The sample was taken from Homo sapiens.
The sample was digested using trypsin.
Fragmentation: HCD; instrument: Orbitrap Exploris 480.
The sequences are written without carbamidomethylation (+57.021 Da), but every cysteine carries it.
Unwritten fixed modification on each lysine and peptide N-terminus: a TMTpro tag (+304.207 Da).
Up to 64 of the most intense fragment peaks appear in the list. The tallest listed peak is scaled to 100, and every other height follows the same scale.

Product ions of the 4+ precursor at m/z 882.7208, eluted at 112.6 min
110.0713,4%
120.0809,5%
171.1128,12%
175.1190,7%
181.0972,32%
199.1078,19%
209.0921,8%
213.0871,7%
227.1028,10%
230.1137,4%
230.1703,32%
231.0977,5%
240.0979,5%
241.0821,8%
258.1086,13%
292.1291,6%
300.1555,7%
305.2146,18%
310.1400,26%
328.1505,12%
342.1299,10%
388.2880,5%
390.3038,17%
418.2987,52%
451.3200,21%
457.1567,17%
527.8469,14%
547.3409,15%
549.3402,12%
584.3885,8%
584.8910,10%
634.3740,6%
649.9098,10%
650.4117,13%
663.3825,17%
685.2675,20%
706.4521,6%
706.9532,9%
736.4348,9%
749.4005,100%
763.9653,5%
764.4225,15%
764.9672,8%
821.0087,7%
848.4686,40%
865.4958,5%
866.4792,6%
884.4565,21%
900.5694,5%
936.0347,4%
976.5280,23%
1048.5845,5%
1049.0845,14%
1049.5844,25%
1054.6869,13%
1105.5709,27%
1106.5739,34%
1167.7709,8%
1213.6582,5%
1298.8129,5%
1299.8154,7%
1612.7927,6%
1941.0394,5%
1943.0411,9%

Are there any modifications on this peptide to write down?
No, none.

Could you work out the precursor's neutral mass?
3526.854 Da, found by subtracting 1.00728 from the m/z and multiplying the difference by 4.

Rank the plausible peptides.
IESDVQEPTEPEDDLDIMLGNKK
Est. probability: 0.99

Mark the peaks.
mz,ion
171.1128,internal LG
181.0972,internal PT-H2O
199.1078,internal PT
209.0921,internal EP-H2O
213.0871,internal TE-H2O
227.1028,internal EP
230.1137,internal QE-CO
231.0977,internal TE
240.0979,internal QE-H2O
258.1086,internal QE
305.2146,intact tag
310.1400,internal EPT-H2O
328.1505,internal EPT
342.1299,internal PED
390.3038,a1
418.2987,b1
451.3200,y1
457.1567,internal PEDD
527.8469,y4(2+)
547.3409,b2
584.3885,y5(2+)
584.8910,y5(2+)+i
634.3740,b3
649.9098,y6(2+)
650.4117,y6(2+)+i
685.2675,internal PEDDLD
706.4521,y7(2+)
706.9532,y7(2+)+i
749.4005,b4
763.9653,y8(2+)
848.4686,b5
976.5280,b6
1048.5845,y13(2+)
1054.6869,y4
1105.5709,b7
1106.5739,b7+i
1167.7709,y5
1298.8129,y6
1299.8154,y6+i

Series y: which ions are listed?
y1, y4, y5, y6, y7, y8 and y13.

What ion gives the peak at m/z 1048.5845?
Identity of m/z 1048.5845: y13(2+) - the last 13 residues (PEDDLDIMLGNKK), charge 2+.

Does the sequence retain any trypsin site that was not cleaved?
1 (after K22).

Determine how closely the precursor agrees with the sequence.
The deviation from the calculated m/z of 882.7206 is +0.2 ppm.